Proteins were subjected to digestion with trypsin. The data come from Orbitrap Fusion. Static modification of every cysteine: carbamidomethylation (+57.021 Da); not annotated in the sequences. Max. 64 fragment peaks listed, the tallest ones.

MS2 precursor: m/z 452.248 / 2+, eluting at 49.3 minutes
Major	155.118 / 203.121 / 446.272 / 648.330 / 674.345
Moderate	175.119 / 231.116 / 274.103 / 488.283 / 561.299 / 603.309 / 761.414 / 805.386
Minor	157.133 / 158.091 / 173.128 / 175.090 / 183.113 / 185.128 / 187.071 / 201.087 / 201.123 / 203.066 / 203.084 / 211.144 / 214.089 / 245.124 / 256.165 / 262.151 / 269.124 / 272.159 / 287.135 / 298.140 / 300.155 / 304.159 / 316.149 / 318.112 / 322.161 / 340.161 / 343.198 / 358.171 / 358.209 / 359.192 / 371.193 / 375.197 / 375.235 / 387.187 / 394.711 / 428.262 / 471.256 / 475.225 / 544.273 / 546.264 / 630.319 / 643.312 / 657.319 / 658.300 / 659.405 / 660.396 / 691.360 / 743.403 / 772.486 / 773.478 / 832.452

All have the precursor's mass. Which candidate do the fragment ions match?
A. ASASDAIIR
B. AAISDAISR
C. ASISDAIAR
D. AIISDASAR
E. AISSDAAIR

Result: B, AAISDAISR.

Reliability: 0.99
Explained peaks:
* 157.13 = int(AI-28)
* 158.09 = y1-17
* 173.13 = int(IS-28)
* 175.12 = y1
* 183.11 = int(IS-18)
* 185.13 = int(AI)
* 187.07 = int(DA)
* 201.12 = int(IS)
* 203.07 = int(SD)
* 245.12 = y2-17
* 256.17 = b3
* 262.15 = y2
* 272.16 = int(AIS)
* 274.10 = int(SDA)
* 298.14 = int(ISD-18)
* 300.16 = int(DAI)
* 316.15 = int(ISD)
* 343.20 = b4
* 358.21 = y3-17
* 375.24 = y3
* 387.19 = int(AISD)
* 428.26 = y4-18
* 446.27 = y4
* 544.27 = y5-17
* 561.30 = y5
* 630.32 = y6-18
* 648.33 = y6
* 743.40 = y7-18
* 761.41 = y7
* 832.45 = y8
Likely co-fragmented peptide: VMADLAER, charge 2, m/z 452.73; its peaks: b2 231.12, y2 304.16, y3 375.20, y4 488.28, y5 603.31, y6 674.35, y7 805.39